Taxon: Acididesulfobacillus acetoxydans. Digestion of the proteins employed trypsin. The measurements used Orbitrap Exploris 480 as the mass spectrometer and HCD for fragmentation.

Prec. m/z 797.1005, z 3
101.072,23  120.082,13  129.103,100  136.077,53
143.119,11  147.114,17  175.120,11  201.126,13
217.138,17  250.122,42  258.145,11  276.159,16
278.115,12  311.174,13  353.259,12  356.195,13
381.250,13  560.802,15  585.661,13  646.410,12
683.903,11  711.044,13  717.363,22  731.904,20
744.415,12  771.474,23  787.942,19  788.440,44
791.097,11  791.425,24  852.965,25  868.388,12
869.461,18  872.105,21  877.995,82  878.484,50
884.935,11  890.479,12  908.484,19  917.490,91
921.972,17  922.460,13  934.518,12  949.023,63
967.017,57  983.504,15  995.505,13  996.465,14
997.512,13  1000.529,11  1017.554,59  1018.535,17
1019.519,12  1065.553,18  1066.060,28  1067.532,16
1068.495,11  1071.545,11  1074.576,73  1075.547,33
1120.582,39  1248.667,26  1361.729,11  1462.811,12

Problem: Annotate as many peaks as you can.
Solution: y1 +R = 175.120 | y5 = 646.410 | y7 +ED = 890.479 | y8 +E = 1019.519 | y9 +T = 1120.582 | y10 +K = 1248.667 | y11 +L = 1361.729 | y12 +T = 1462.811 | y12 2+ = 731.904 | y13 2+ +L = 788.440 | y14 2+ +E = 852.965 | y15 2+ +E = 917.490 | y16 2+ +V = 967.017 | y17 2+ +T = 1017.554 | y18 2+ +N = 1074.576 | b4 = 356.195 | y6-NH3 = 744.415 | y15-H2O 2+ = 908.484 | y18-H2O 2+ = 1065.553 | y18-NH3 2+ = 1066.060 | a2 = 101.072 | parent-H2O 3+ = 791.097 | parent-NH3 3+ = 791.425 | TV internal = 201.126

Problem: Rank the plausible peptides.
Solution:
1) AGINTVEELTLKTEEDMIKVR (prob. 0.99)

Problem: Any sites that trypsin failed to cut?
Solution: 2 altogether: after K12 and K19.

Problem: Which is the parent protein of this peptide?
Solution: DNA-directed RNA polymerase subunit alpha (rpoA, A0A8S0W1Z5), residues 269 to 289.